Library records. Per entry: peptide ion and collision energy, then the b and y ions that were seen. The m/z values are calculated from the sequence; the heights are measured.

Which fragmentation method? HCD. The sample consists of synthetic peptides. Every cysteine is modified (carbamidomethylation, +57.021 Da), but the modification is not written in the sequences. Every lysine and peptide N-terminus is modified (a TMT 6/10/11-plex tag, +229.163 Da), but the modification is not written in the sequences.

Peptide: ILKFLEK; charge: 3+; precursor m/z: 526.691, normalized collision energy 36
1073.749:2% "b5"
960.665:2% "b4"
813.596:3% "b3"
765.471:32% "y4"
618.402:100% "y3"
601.899:23% "b6^2"
561.868:32% "y5^2"
537.378:25% "b5^2"
505.318:31% "y2"
480.836:22% "b4^2"
456.338:15% "b2"
407.302:32% "b3^2"
376.276:29% "y1"
343.254:38% "b1"

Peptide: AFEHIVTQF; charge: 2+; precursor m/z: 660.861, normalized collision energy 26
1027.577:28% "b7"
926.530:100% "b6"
827.461:75% "b5"
714.377:69% "b4"
578.322:77% "b8^2"
577.318:18% "b3"
514.292:44% "b7^2"
494.261:8% "y4"
463.768:74% "b6^2"
448.276:3% "b2"
414.234:75% "b5^2"
395.193:30% "y3"
357.692:66% "b4^2"
301.207:2% "b1"
294.145:19% "y2"
166.086:2% "y1"

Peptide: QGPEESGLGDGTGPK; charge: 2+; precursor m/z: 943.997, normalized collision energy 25
1199.574:38% "b10"
770.388:12% "b5"
688.419:100% "y5"
530.350:12% "y3"
473.328:12% "y2"
358.229:25% "b1"

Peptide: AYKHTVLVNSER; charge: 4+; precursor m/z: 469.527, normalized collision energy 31
917.505:5% "y8"
816.457:18% "y7"
717.389:100% "y6"
636.397:21% "b7^2"
604.305:78% "y5"
579.855:34% "b6^2"
567.663:5% "b11^3"
530.321:37% "b5^2"
505.237:73% "y4"
495.638:4% "b9^3"
479.797:71% "b4^2"
459.256:4% "y8^2"
424.601:15% "b7^3"
411.268:50% "b3^2"
391.194:11% "y3"
386.906:27% "b6^3"
359.198:2% "y6^2"
353.883:73% "b5^3"
320.201:37% "b4^3"
304.162:2% "y2"
301.207:4% "b1"
175.119:42% "y1"

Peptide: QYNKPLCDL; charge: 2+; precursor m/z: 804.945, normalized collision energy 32
1251.661:10% "y8"
1202.730:2% "b6"
1088.597:6% "y7"
992.593:9% "b4"
974.554:5% "y6"
739.397:100% "b8^2"
681.884:20% "b7^2"
635.335:9% "b3"
617.296:13% "y5"
601.869:23% "b6^2"
545.326:3% "b5^2"
521.292:9% "b2"
496.800:34% "b4^2"
407.159:6% "y3"
358.229:25% "b1"

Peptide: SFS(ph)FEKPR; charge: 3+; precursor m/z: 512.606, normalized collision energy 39
758.472:4% "y4"
453.274:35% "y5^2"
379.740:9% "y4^2"
317.202:31% "b1"
315.218:68% "y3^2"
272.172:62% "y2"
175.119:100% "y1"

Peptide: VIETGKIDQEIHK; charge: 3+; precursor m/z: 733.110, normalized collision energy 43
1314.803:4% "b8"
1111.631:3% "y7"
998.547:6% "y6"
935.046:4% "y12^2"
911.527:3% "b12^2"
883.520:14% "y5"
813.983:3% "y10^2"
786.456:19% "b10^2"
763.459:4% "y9^2"
755.461:6% "y4"
729.434:7% "b5"
721.935:9% "b9^2"
672.413:11% "b4"
657.905:32% "b8^2"
626.419:22% "y3"
600.392:7% "b7^2"
571.365:29% "b3"
543.850:15% "b6^2"
513.335:74% "y2"
442.323:33% "b2"
376.276:100% "y1"
329.239:85% "b1"
257.171:7% "y2^2"

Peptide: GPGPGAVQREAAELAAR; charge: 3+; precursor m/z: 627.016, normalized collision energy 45
1449.765:4% "b13"
1320.722:1% "b12"
1114.596:1% "y10"
893.504:7% "b8"
852.965:5% "b16^2"
830.437:27% "y8"
817.447:5% "b15^2"
796.929:6% "y16^2"
781.928:8% "b14^2"
765.446:22% "b7"
748.402:6% "y15^2"
725.386:53% "b13^2"
719.892:6% "y14^2"
701.394:28% "y7"
671.365:4% "y13^2"
666.377:58% "b6"
660.865:18% "b12^2"
642.855:1% "y12^2"
630.357:16% "y6"
625.346:14% "b11^2"
607.336:5% "y11^2"
595.340:58% "b5"
589.828:9% "b10^2"
559.320:8% "y5"
557.802:1% "y10^2"
538.319:2% "b4"
525.306:5% "b9^2"
493.773:2% "y9^2"
441.266:51% "b3"
430.277:35% "y4"
384.244:3% "b2"
317.193:10% "y3"
287.192:31% "b1"
246.156:10% "y2"
175.119:100% "y1"

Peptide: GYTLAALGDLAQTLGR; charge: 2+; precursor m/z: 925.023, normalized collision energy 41
1674.926:3% "b15"
1562.854:3% "y15"
1399.790:10% "y14"
1298.743:13% "y13"
1275.715:5% "b11"
1204.677:8% "b10"
1185.659:22% "y12"
1114.621:18% "y11"
1091.593:46% "b9"
1043.584:13% "y10"
976.567:6% "b8"
930.500:17% "y9"
919.545:15% "b7"
873.479:6% "y8"
806.461:69% "b6"
758.452:100% "y7"
735.424:73% "b5"
664.387:59% "b4"
645.368:12% "y6"
593.333:4% "y12^2"
574.331:7% "y5"
551.303:71% "b3"
522.296:2% "y10^2"
450.255:50% "b2"
446.272:14% "y4"
345.224:12% "y3"
287.192:51% "b1"
232.140:12% "y2"
175.119:35% "y1"

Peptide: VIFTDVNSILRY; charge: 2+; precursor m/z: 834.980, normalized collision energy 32
1340.721:80% "y11"
1331.777:5% "b10"
1227.637:54% "y10"
1218.693:8% "b9"
1105.609:18% "b8"
1080.568:25% "y9"
1018.577:10% "b7"
979.521:12% "y8"
904.534:16% "b6"
864.494:100% "y7"
805.466:90% "b5"
765.425:7% "y6"
744.443:35% "b11^2"
690.439:9% "b4"
651.382:4% "y5"
589.391:17% "b3"
564.350:3% "y4"
451.266:3% "y3"
442.323:40% "b2"
338.182:4% "y2"
329.239:67% "b1"

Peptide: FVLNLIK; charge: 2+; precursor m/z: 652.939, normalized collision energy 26
929.602:75% "b6"
928.639:59% "y6"
829.571:84% "y5"
816.518:55% "b5"
716.487:62% "y4"
703.434:36% "b4"
602.444:26% "y3"
589.391:47% "b3"
489.360:48% "y2"
476.307:68% "b2"
377.239:60% "b1"
376.276:100% "y1"

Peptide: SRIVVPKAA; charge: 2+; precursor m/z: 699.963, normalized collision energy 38
926.624:12% "y7"
813.540:12% "y6"
784.524:25% "b5"
714.471:12% "y5"
685.456:25% "b4"
655.440:38% "b8^2"
619.921:50% "b7^2"
615.403:100% "y4"
473.303:25% "b2"

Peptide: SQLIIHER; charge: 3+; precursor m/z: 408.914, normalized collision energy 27
784.513:5% "b5"
780.473:1% "y6"
671.429:32% "b4"
667.389:18% "y5"
558.345:100% "b3"
554.305:98% "y4"
461.290:1% "b6^2"
445.261:70% "b2"
441.220:72% "y3"
390.740:1% "y6^2"
317.202:2% "b1"
304.162:12% "y2"
277.656:22% "y4^2"
221.114:22% "y3^2"
175.119:12% "y1"

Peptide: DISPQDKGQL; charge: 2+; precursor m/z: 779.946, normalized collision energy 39
1214.694:4% "y9"
1101.610:10% "y8"
1014.578:19% "y7"
917.525:2% "y6"
885.452:25% "b6"
789.467:8% "y5"
770.425:7% "b5"
714.398:6% "b9^2"
674.440:34% "y4"
650.369:5% "b8^2"
642.366:2% "b4"
621.858:4% "b7^2"
607.851:1% "y9^2"
545.313:35% "b3"
507.793:2% "y7^2"
458.281:32% "b2"
345.197:100% "b1"